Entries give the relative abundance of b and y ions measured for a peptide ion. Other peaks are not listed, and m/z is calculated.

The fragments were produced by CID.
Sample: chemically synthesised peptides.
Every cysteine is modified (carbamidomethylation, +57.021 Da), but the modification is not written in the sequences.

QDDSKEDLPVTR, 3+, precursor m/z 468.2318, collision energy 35
m/z: 175.119; intensity: 8; assignment: y1
m/z: 188.121; intensity: 1; assignment: y3^2
m/z: 236.648; intensity: 100; assignment: y4^2
m/z: 244.093; intensity: 4; assignment: b2
m/z: 276.167; intensity: 15; assignment: y2
m/z: 287.627; intensity: 1; assignment: b5^2
m/z: 293.190; intensity: 3; assignment: y5^2
m/z: 350.703; intensity: 6; assignment: y6^2
m/z: 352.148; intensity: 1; assignment: b6^2
m/z: 359.120; intensity: 4; assignment: b3
m/z: 375.235; intensity: 24; assignment: y3
m/z: 409.662; intensity: 5; assignment: b7^2
m/z: 415.224; intensity: 2; assignment: y7^2
m/z: 446.152; intensity: 3; assignment: b4
m/z: 472.288; intensity: 26; assignment: y4
m/z: 479.272; intensity: 2; assignment: y8^2
m/z: 514.730; intensity: 2; assignment: b9^2
m/z: 522.788; intensity: 33; assignment: y9^2
m/z: 564.264; intensity: 2; assignment: b10^2
m/z: 574.247; intensity: 4; assignment: b5
m/z: 580.301; intensity: 24; assignment: y10^2
m/z: 585.372; intensity: 12; assignment: y5
m/z: 637.815; intensity: 11; assignment: y11^2
m/z: 700.399; intensity: 6; assignment: y6
m/z: 703.289; intensity: 1; assignment: b6
m/z: 818.316; intensity: 2; assignment: b7
m/z: 829.441; intensity: 1; assignment: y7
m/z: 931.400; intensity: 6; assignment: b8

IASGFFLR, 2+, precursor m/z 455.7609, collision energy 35
m/z: 175.119; intensity: 2; assignment: y1
m/z: 185.128; intensity: 25; assignment: b2
m/z: 272.160; intensity: 4; assignment: b3
m/z: 288.203; intensity: 2; assignment: y2
m/z: 291.674; intensity: 1; assignment: y4^2
m/z: 320.184; intensity: 1; assignment: y5^2
m/z: 329.182; intensity: 2; assignment: b4
m/z: 363.700; intensity: 6; assignment: y6^2
m/z: 399.219; intensity: 1; assignment: y7^2
m/z: 435.271; intensity: 10; assignment: y3
m/z: 476.250; intensity: 3; assignment: b5
m/z: 582.340; intensity: 7; assignment: y4
m/z: 623.319; intensity: 1; assignment: b6
m/z: 639.361; intensity: 10; assignment: y5
m/z: 726.393; intensity: 100; assignment: y6
m/z: 736.403; intensity: 2; assignment: b7
m/z: 797.430; intensity: 11; assignment: y7

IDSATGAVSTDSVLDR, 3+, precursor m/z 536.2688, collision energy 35
m/z: 175.119; intensity: 23; assignment: y1
m/z: 202.119; intensity: 1; assignment: y3^2
m/z: 229.118; intensity: 7; assignment: b2
m/z: 290.146; intensity: 16; assignment: y2
m/z: 295.169; intensity: 4; assignment: y5^2
m/z: 316.150; intensity: 4; assignment: b3
m/z: 352.682; intensity: 4; assignment: y6^2
m/z: 387.187; intensity: 3; assignment: b4
m/z: 403.206; intensity: 100; assignment: y7^2
m/z: 403.230; intensity: 100; assignment: y3
m/z: 446.722; intensity: 20; assignment: y8^2
m/z: 488.235; intensity: 17; assignment: b5
m/z: 496.256; intensity: 22; assignment: y9^2
m/z: 502.298; intensity: 32; assignment: y4
m/z: 531.775; intensity: 1; assignment: y10^2
m/z: 545.257; intensity: 9; assignment: b6
m/z: 560.286; intensity: 3; assignment: y11^2
m/z: 589.330; intensity: 33; assignment: y5
m/z: 610.810; intensity: 4; assignment: y12^2
m/z: 616.294; intensity: 11; assignment: b7
m/z: 646.328; intensity: 2; assignment: y13^2
m/z: 689.844; intensity: 8; assignment: y14^2
m/z: 704.357; intensity: 30; assignment: y6
m/z: 715.362; intensity: 7; assignment: b8
m/z: 747.358; intensity: 3; assignment: y15^2
m/z: 802.394; intensity: 3; assignment: b9
m/z: 805.405; intensity: 10; assignment: y7
m/z: 892.437; intensity: 16; assignment: y8
m/z: 903.442; intensity: 1; assignment: b10
m/z: 991.505; intensity: 1; assignment: y9
m/z: 1018.469; intensity: 1; assignment: b11
m/z: 1105.501; intensity: 1; assignment: b12
m/z: 1204.569; intensity: 1; assignment: b13
m/z: 1317.653; intensity: 1; assignment: b14

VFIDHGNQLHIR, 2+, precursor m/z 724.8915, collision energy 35
m/z: 247.144; intensity: 7; assignment: b2
m/z: 288.203; intensity: 7; assignment: y2
m/z: 335.171; intensity: 1; assignment: b6^2
m/z: 360.228; intensity: 1; assignment: b3
m/z: 392.193; intensity: 1; assignment: b7^2
m/z: 419.238; intensity: 2; assignment: y7^2
m/z: 425.262; intensity: 19; assignment: y3
m/z: 456.222; intensity: 1; assignment: b8^2
m/z: 475.255; intensity: 6; assignment: b4
m/z: 487.768; intensity: 100; assignment: y8^2
m/z: 512.764; intensity: 1; assignment: b9^2
m/z: 538.346; intensity: 14; assignment: y4
m/z: 545.281; intensity: 13; assignment: y9^2
m/z: 581.294; intensity: 4; assignment: b10^2
m/z: 601.823; intensity: 26; assignment: y10^2
m/z: 612.314; intensity: 16; assignment: b5
m/z: 637.836; intensity: 1; assignment: b11^2
m/z: 666.405; intensity: 14; assignment: y5
m/z: 669.336; intensity: 6; assignment: b6
m/z: 675.357; intensity: 25; assignment: y11^2
m/z: 780.448; intensity: 17; assignment: y6
m/z: 783.378; intensity: 5; assignment: b7
m/z: 837.469; intensity: 70; assignment: y7
m/z: 911.437; intensity: 9; assignment: b8
m/z: 974.528; intensity: 37; assignment: y8
m/z: 1024.521; intensity: 13; assignment: b9
m/z: 1089.555; intensity: 22; assignment: y9
m/z: 1161.580; intensity: 9; assignment: b10
m/z: 1202.639; intensity: 7; assignment: y10
m/z: 1274.664; intensity: 9; assignment: b11
m/z: 1349.707; intensity: 1; assignment: y11